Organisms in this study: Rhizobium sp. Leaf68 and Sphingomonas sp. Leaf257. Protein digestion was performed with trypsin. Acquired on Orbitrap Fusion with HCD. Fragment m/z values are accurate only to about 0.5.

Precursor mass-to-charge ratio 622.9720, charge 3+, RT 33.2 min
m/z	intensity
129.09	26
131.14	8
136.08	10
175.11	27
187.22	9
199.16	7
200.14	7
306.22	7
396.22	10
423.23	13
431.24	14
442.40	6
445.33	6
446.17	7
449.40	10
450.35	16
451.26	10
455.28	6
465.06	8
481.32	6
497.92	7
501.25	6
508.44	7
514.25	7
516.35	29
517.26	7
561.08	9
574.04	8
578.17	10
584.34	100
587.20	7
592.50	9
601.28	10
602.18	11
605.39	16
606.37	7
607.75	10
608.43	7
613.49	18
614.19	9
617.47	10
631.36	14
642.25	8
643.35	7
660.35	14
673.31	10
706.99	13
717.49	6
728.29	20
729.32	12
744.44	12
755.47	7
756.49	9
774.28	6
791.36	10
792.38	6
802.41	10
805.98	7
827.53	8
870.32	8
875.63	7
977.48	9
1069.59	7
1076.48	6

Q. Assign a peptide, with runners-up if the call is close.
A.
#1 KQVVEYDDVMNDQRK (confident)

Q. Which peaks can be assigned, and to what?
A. b2^2+ or y1-H2O at 129.09, imm. Y at 136.08, y6^2+ at 396.22, y3 at 431.24, b4 at 455.28, y9^2+ at 561.08, b5 at 584.34, y5 at 660.35, y11^2+ at 706.99, y12^2+ at 756.49, y6 at 791.36, y6 13C at 792.38, y13^2+ at 805.98, y14^2+ at 870.32, b8 at 977.48, b9 at 1076.48

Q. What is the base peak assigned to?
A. At m/z 584.34: b5, corresponding to the first 5 residues (KQVVE), charge 1+.